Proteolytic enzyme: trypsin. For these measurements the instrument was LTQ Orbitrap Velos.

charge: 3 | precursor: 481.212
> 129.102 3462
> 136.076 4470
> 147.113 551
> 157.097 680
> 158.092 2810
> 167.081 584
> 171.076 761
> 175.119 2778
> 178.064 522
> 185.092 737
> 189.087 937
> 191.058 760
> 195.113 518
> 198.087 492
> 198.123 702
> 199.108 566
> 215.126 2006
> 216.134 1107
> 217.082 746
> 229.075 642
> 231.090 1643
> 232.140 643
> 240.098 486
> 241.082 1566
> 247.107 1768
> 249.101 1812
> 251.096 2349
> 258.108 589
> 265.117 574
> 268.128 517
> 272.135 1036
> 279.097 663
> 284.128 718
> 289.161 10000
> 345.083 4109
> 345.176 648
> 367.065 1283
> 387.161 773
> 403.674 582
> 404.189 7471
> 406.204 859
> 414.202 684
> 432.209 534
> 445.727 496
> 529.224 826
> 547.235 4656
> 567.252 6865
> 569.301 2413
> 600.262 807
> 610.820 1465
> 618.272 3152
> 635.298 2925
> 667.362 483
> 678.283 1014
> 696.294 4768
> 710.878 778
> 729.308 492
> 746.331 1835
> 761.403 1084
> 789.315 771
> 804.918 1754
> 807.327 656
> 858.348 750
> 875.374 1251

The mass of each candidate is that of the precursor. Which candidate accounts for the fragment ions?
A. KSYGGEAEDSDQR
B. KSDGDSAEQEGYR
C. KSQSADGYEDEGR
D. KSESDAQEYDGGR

D
Matches (b and y ions) = 2 for A, 2 for B, 3 for C and 14 for D.

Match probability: 0.99
Ion assignments: 289.161 y3, 404.189 y4, 567.252 y5, 696.294 y6, 547.235 b5, 136.076 immonium Y, 618.272 b6, 158.092 y1-NH3, 175.119 y1, 746.331 b7, 875.374 b8, 216.134 b2, 272.135 y3-NH3, 678.283 y6-H2O, 189.087 int SE-CO, 529.224 b5-H2O, 600.262 b6-H2O, 387.161 y4-NH3, 858.348 b8-NH3, 217.082 int SE, 284.128 y5^2, 198.123 b2-H2O, 414.202 b4-H2O, 279.097 int YD, 807.327 y7-NH3, 345.176 b3, 232.140 y2, 258.108 int QE, 403.674 y7-H2O^2, 265.117 b5-H2O^2, 199.108 b2-NH3, 432.209 b4, 729.308 b7-NH3, 240.098 int QE-H2O